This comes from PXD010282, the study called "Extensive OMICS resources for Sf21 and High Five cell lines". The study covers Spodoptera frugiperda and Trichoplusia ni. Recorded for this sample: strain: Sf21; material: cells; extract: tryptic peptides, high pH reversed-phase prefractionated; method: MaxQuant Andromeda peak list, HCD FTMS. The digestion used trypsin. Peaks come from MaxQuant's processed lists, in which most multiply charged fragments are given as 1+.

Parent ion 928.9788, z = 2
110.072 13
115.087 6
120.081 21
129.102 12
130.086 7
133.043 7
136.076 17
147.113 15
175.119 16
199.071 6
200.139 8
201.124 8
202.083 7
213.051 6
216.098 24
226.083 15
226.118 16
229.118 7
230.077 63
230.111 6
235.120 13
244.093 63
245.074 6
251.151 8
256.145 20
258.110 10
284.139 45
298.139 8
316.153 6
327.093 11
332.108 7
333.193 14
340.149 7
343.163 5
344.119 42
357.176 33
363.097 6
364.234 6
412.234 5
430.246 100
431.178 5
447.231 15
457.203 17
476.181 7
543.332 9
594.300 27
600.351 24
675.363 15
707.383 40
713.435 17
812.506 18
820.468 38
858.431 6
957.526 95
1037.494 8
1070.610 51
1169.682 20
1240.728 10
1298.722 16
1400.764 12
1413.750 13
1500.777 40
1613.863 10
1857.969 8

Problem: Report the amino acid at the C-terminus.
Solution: The residue is arginine (R).

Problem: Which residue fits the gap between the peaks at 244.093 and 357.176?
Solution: The separation is 113.083, consistent with leucine or isoleucine (L/I) at residue mass 113.084.

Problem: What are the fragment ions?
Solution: 175.119 is y1, 447.231 is y4, 594.300 is y5, 707.383 is y6, 820.468 is y7, 957.526 is y8, 1070.610 is y9, 1169.682 is y10, 1298.722 is y11, 1413.750 is y12, 1500.777 is y13, 1613.863 is y14, 244.093 is b2, 357.176 is b3, 1037.494 is b9, 226.083 is b2-H2O, 340.149 is b3-NH3, 216.098 is a2, 201.124 is internal LS, 229.118 is internal EV, 251.151 is internal IH, 298.139 is internal LSD-H2O, 316.153 is internal LSD, 332.108 is internal SDE, 364.234 is internal IHL, 431.178 is internal SDEV, 110.072 is imm(H), 120.081 is imm(F)

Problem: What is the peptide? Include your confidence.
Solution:
  NELSDEVIHLLFSANR (almost certain, 99%)

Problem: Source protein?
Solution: Thymidylate kinase (LOC118281775, A0A9R0F413, Spodoptera frugiperda), residues 59 to 74; number of other genes with the same peptide: 1.

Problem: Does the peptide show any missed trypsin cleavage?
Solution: Zero.